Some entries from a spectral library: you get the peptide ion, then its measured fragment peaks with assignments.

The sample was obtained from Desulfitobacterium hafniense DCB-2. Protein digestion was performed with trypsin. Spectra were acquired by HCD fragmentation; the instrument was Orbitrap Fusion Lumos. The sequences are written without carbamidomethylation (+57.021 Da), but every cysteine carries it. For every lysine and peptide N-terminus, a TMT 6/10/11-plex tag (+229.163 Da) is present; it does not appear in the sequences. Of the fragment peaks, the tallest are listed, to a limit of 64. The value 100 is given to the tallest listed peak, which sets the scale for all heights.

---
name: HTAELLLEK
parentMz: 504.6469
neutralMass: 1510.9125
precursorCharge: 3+
peakList:
  102.055: 3  # Imm-E
  110.072: 1  # Imm-H
  173.093: 1  # int. TA
  173.150: 2
  176.160: 2
  178.251: 1
  184.119: 2  # b1(2+)
  197.129: 2
  199.181: 7  # int. LL-28
  201.088: 1  # int. AE
  211.640: 1
  212.630: 2
  215.140: 5  # int. EL-28
  220.646: 2
  225.638: 7  # b2-18(2+)
  227.176: 2  # int. LL
  230.171: 19  # intact tag
  234.151: 2
  234.643: 9  # b2(2+)
  243.135: 3  # int. EL
  244.159: 1  # y2-18(2+)
  247.159: 3
  248.149: 5
  256.165: 5
  261.157: 7  # b3-18(2+)
  270.162: 10  # b3(2+)
  312.671: 1
  314.173: 1  # int. AEL
  320.686: 7
  325.678: 3  # b4-18(2+)
  334.684: 43  # b4(2+)
  339.236: 3  # a1
  359.251: 1  # y1-17
  367.231: 15  # b1
  368.223: 2
  376.278: 42  # y1
  377.229: 4
  382.221: 2  # b5-18(2+)
  391.226: 17  # b5(2+)
  424.253: 4
  440.285: 1  # a2
  450.269: 4  # b2-18
  468.280: 12  # b2
  487.311: 10  # y6(2+)
  495.291: 2
  511.322: 2  # a3
  521.307: 3  # b3-18
  539.317: 18  # b3
  582.385: 1
  600.395: 2  # y3-18
  618.406: 60  # y3
  640.365: 12  # a4
  650.350: 3  # b4-18
  667.359: 2
  668.360: 100  # b4
  731.491: 15  # y4
  735.439: 1
  753.450: 9  # a5
  763.435: 2  # b5-18
  781.445: 46  # b5
  844.576: 2  # y5
  866.534: 2  # a6
  894.529: 9  # b6
P(correct): 0.99

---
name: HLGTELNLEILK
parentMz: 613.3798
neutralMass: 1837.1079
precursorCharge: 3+
peakList:
  102.055: 4  # Imm-E
  176.160: 3
  183.114: 3
  197.129: 4
  200.140: 7  # int. LN-28
  211.109: 3
  215.140: 9  # int. EL-28
  228.135: 12  # int. LN
  230.171: 26  # intact tag
  243.135: 10  # int. EL
  269.172: 7  # b3(2+)
  296.694: 3
  310.691: 22  # b4-18(2+)
  319.697: 10  # b4(2+)
  339.236: 5  # a1
  357.179: 5  # int. ELN
  361.215: 5
  362.205: 3
  367.231: 32  # b1
  370.221: 12
  375.213: 21  # b5-18(2+)
  376.278: 72  # y1
  384.218: 57  # b5(2+)
  408.753: 3
  417.758: 3
  426.763: 8
  431.756: 6  # b6-18(2+)
  440.761: 24  # b6(2+)
  475.272: 6
  480.316: 20  # b2
  483.785: 4
  488.777: 5  # b7-18(2+)
  489.363: 100  # y2
  497.782: 43  # b7(2+)
  531.814: 5
  532.315: 5
  537.338: 16  # b3
  554.325: 11  # b8(2+)
  554.826: 12  # b8(2+) isotope
  594.360: 3
  596.837: 3
  602.447: 63  # y3
  610.391: 4  # a4
  610.835: 4
  620.375: 8  # b4-18
  638.386: 18  # b4
  713.480: 10  # y4-18
  723.402: 3
  731.490: 43  # y4
  739.434: 10  # a5
  749.418: 6  # b5-18
  767.429: 59  # b5
  844.575: 10  # y5
  852.519: 5  # a6
  880.514: 20  # b6
  958.618: 5  # y6
  966.562: 3  # a7
  977.540: 3  # b7-17
  994.557: 33  # b7
  1107.642: 4  # b8
  1219.659: 3  # b9-17
  1220.661: 4  # b9-17 isotope
  1236.684: 5  # b9
  1237.687: 5  # b9 isotope
P(correct): 0.99

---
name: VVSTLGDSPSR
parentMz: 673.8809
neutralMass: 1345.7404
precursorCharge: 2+
peakList:
  116.071: 5
  157.098: 7  # int. SP-28
  158.093: 8  # y1-17
  173.150: 4
  175.120: 32  # y1
  176.160: 6
  178.252: 14
  185.093: 9  # int. SP
  186.154: 4
  188.160: 8
  202.119: 5
  230.171: 100  # intact tag
  230.177: 7
  245.125: 7  # y2-17
  299.173: 4
  301.245: 26  # a1
  303.178: 10
  315.261: 6
  329.240: 42  # b1
  331.219: 5
  342.179: 25  # y3-17
  343.255: 9
  359.205: 10  # y3
  376.277: 5
  414.293: 4
  416.226: 8
  428.227: 7  # y4-18
  428.309: 19  # b2
  429.211: 9  # y4-17
  446.237: 98  # y4
  458.284: 5
  473.257: 6
  474.261: 11
  515.341: 13  # b3
  542.352: 6
  560.290: 4
  561.293: 10
  572.326: 4
  588.394: 4  # a4
  598.378: 9  # b4-18
  616.388: 18  # b4
  629.384: 6
  643.363: 5
  646.382: 7
  686.370: 4
  701.478: 3  # a5
  729.472: 8  # b5
  786.494: 6  # b6
  832.417: 4  # y8
  844.519: 5
  901.521: 37  # b7
  919.448: 18  # y9
  988.551: 10  # b8
  1003.517: 5
  1004.521: 8
  1018.516: 22  # y10
  1044.595: 4
  1117.589: 11
  1171.609: 5
  1174.611: 5
  1188.629: 27
  1189.630: 30
  1191.633: 22
  1192.634: 27
P(correct): 0.99

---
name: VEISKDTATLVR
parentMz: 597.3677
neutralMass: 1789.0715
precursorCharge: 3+
peakList:
  116.071: 8
  158.093: 11  # y1-17
  171.092: 12
  173.150: 9
  175.120: 83  # y1
  178.252: 13
  186.154: 8
  188.161: 8
  230.171: 100  # intact tag
  257.162: 11  # y2-17
  301.245: 21  # a1
  329.240: 21  # b1
  343.256: 8
  376.278: 12
  414.294: 14
  458.284: 34  # b2
  498.298: 18
  565.848: 32  # b6(2+)
  566.349: 33  # b6(2+) isotope
  569.371: 16
  571.368: 9  # b3
  583.027: 14
  591.699: 15
  610.868: 10
  616.375: 14  # b7(2+)
  616.873: 15  # b7(2+) isotope
  638.395: 7
  651.891: 25  # b8(2+)
  660.406: 54  # y6
  666.910: 11  # y10(2+)
  667.410: 16  # y10(2+) isotope
  680.402: 9
  680.903: 15
  688.417: 9
  688.918: 12
  693.410: 23  # b9-18(2+)
  693.911: 30  # b9-18(2+) isotope
  702.414: 34  # b9(2+)
  702.916: 43  # b9(2+) isotope
  731.430: 15  # y11(2+)
  731.932: 32
  745.460: 11
  750.453: 8
  758.956: 13  # b10(2+)
  759.458: 20  # b10(2+) isotope
  775.434: 8  # y7
  780.965: 9
  781.466: 24
  808.475: 12
  809.977: 13
  816.485: 21
  816.986: 99
  818.489: 79
  973.561: 8
  976.568: 9
  1065.606: 12
  1220.723: 7
  1463.825: 7
  1473.829: 11
  1474.832: 17
  1476.835: 16
  1479.851: 10
  1480.851: 15
  1482.847: 15
P(correct): 0.99

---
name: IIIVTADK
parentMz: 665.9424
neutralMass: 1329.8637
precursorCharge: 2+
peakList:
  110.072: 12
  116.071: 5
  133.061: 9
  136.076: 23
  136.469: 4
  145.673: 5
  157.134: 5
  163.790: 4
  167.275: 4
  173.150: 6
  177.281: 4
  178.251: 66
  178.257: 12
  188.161: 5
  195.921: 5
  199.182: 4
  201.124: 4  # int. VT
  230.171: 100  # intact tag
  235.573: 4
  246.125: 6
  246.956: 4
  247.109: 6
  272.150: 4
  279.099: 6
  287.185: 12
  296.126: 9
  300.233: 4
  315.261: 42  # a1
  329.240: 9
  343.256: 57  # b1
  349.714: 5
  350.226: 5
  360.704: 17
  376.278: 45  # y1
  400.135: 4
  428.345: 8  # a2
  456.341: 39  # b2
  476.310: 38
  491.305: 7  # y2
  502.407: 4
  512.879: 4
  545.033: 5
  562.343: 14  # y3
  569.426: 40  # b3
  596.066: 5
  656.404: 5
  663.392: 26  # y4
  668.493: 11  # b4
  720.397: 10
  727.437: 15
  762.459: 26  # y5
  762.509: 4
  763.443: 7
  769.542: 8  # b5
  791.436: 17
  822.571: 5  # b6-18
  826.506: 8
  875.545: 19  # y6
  890.505: 8
  955.608: 8  # b7
  988.628: 28  # y7
  1172.751: 13
  1175.759: 9
  1176.767: 9
P(correct): 0.99